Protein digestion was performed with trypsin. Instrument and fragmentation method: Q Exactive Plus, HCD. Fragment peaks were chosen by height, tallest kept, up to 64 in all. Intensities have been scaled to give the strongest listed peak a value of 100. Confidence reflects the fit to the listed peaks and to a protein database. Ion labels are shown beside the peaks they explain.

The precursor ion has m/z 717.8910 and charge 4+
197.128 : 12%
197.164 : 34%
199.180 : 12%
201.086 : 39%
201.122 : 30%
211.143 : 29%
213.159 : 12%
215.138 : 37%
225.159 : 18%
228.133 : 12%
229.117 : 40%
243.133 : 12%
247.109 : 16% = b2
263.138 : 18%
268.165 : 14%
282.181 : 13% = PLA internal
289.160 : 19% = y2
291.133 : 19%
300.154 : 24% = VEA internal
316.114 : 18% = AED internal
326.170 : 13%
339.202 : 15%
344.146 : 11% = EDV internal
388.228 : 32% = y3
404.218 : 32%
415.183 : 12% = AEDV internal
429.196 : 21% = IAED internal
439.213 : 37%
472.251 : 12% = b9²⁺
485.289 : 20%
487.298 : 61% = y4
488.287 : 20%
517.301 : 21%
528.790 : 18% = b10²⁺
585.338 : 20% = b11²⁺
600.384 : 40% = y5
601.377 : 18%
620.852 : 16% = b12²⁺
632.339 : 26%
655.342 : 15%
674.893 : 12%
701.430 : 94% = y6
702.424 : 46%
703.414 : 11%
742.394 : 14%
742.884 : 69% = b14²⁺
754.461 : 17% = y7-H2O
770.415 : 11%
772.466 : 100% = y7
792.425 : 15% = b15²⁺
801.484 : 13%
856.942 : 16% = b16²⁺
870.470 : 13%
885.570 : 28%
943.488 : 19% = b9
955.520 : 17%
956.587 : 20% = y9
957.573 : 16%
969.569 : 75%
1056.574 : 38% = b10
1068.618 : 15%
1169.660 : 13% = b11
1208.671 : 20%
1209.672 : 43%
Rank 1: VM[Oxidation]Q[Deamidated]TGKPLAIIAEDVEAEALATLVVNR, probable, 90%
PTMs: oxidation on M2 and deamidation on Q3 | Monoisotopic mass: 2867.5314 Da | Error: +1.2 ppm | Matched intensity: 45% | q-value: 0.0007 | Precursor neutral mass: 2867.535 Da